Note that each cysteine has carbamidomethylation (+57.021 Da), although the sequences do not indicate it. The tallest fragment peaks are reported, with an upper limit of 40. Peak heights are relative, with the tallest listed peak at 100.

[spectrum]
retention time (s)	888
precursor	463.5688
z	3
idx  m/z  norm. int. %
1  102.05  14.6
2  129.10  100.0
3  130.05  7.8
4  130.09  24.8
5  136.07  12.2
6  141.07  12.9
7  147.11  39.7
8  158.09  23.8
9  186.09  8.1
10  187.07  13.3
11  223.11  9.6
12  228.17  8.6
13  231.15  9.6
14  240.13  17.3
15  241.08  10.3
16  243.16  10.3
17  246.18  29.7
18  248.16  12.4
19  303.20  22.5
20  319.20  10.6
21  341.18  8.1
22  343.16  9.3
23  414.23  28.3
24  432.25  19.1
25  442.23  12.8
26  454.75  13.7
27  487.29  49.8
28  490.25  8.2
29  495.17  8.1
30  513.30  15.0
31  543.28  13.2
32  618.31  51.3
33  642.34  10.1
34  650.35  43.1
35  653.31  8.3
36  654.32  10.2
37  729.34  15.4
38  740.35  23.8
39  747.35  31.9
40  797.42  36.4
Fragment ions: y1 147.11, y2 246.18, y3 303.20, y4 432.25, y6 618.31, y7 747.35, b2 228.17, b4 414.23, b5 513.30, b6 642.34, y1-H2O 129.10, y1-NH3 130.09, y5-H2O 543.28, y7-H2O 729.34, immonium E 102.05
Call: VKGEVEEGEEGVK - almost certain
Molecular formula: C58H97N15O24; Calculated mass: 1387.6831 Da; Precursor error: +1.1 ppm; Intensity explained: 52%; Species: Pisum sativum; Neutral mass: 1387.685 Da

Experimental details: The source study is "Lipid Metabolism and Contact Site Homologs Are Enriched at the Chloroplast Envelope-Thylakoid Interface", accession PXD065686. The sample was prepared from Lathyrus oleraceus. Recorded for this sample: material: chloroplast membrane fraction; extract: sucrose gradient membrane fraction, in-gel tryptic digest. The protease here was trypsin. What were the spectra measured on? Orbitrap Eclipse.